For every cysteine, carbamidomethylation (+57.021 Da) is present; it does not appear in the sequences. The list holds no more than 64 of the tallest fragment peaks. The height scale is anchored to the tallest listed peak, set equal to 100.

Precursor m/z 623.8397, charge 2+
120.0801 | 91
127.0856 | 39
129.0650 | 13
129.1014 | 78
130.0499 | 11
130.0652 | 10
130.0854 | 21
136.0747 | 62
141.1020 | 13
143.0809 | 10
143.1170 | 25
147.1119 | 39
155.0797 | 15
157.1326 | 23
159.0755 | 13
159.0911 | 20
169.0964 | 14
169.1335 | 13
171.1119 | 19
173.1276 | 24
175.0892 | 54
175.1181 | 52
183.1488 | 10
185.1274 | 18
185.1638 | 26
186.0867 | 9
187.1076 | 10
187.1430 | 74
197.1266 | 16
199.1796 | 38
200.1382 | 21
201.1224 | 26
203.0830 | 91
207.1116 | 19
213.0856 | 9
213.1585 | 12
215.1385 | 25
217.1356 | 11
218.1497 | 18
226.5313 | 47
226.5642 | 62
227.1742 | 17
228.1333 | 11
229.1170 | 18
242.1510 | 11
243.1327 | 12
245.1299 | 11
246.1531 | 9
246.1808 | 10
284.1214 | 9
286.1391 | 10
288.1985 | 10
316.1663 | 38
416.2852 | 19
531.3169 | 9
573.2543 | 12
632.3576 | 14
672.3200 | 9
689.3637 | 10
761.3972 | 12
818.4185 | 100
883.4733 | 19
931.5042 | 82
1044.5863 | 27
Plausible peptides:
- AMILGETDGLVK (0.99)
Modifications: none | Theoretical neutral mass: 1245.6639 Da | Precursor mass error: +0.8 ppm | Intensity explained: 36% | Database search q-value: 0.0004 | Precursor neutral mass: 1245.665 Da
Ions assigned: 147.1119 = y1; 246.1808 = y2; 416.2852 = y4; 531.3169 = y5; 632.3576 = y6; 761.3972 = y7; 818.4185 = y8; 931.5042 = y9; 1044.5863 = y10; 203.0830 = b2; 316.1663 = b3; 129.1014 = y1-H2O; 130.0854 = y1-NH3; 175.0892 = a2; 286.1391 = internal DGL

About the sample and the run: Experimental condition: material: tomb wall material. The proteins were cleaved with trypsin. The experiment used Orbitrap Exploris 480 as its mass spectrometer.